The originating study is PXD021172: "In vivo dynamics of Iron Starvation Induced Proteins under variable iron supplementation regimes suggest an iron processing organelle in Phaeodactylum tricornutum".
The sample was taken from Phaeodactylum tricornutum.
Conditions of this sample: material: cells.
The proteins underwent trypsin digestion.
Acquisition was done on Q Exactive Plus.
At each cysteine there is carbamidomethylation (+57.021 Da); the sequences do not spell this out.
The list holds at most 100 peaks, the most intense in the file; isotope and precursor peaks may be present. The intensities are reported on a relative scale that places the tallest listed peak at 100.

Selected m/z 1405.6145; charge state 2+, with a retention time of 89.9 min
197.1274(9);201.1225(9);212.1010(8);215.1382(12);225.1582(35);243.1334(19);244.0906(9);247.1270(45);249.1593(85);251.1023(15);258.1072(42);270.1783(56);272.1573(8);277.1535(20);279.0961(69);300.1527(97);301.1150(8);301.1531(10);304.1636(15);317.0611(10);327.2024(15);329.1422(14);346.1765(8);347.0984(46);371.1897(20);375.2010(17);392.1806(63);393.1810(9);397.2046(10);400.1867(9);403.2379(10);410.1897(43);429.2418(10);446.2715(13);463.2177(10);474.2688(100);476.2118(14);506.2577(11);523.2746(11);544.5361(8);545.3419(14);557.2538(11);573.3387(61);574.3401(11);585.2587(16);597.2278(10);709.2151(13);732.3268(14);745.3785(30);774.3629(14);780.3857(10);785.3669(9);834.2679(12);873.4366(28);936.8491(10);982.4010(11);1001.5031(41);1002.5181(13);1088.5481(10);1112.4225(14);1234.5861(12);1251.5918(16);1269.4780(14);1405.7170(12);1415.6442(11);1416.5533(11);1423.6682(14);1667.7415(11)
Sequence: VAVFGVGDQQSYGDNFCDAAGELYDL (99%)
Mods: only the fixed ones | Formula: C123H176N30O44S | Explained intensity: 60% | Bond coverage: 13 of 25 | Protein match: Flavodoxin-like domain-containing protein (PTTT1_LOCUS35102, A0A8J9X989) | Location: 121-146 | Specificity: one end was not made by the enzyme
Labelled peaks: b5 (474.2688); int GEL (300.1527); y3-H2O (392.1806); b6 (573.3387); b3 (270.1783); int CDA (347.0984); y2 (247.1270); y3 (410.1897); int DAA (258.1072); b10 (1001.5031); b8 (745.3785); b9 (873.4366); int AGEL (371.1897); int AVFG (375.2010); b12 (1251.5918); int VFG (304.1636); b14 (1423.6682); a6 (545.3419); int GVGD (329.1422); a5 (446.2715); b12-NH3 (1234.5861); b16-NH3 (1667.7415); y4 (523.2746); b6 M+1 (574.3401); y7 (780.3857); int GELY (463.2177); b11 (1088.5481); int GEL M+1 (301.1531); y3-H2O M+1 (393.1810); int GDQ (301.1150)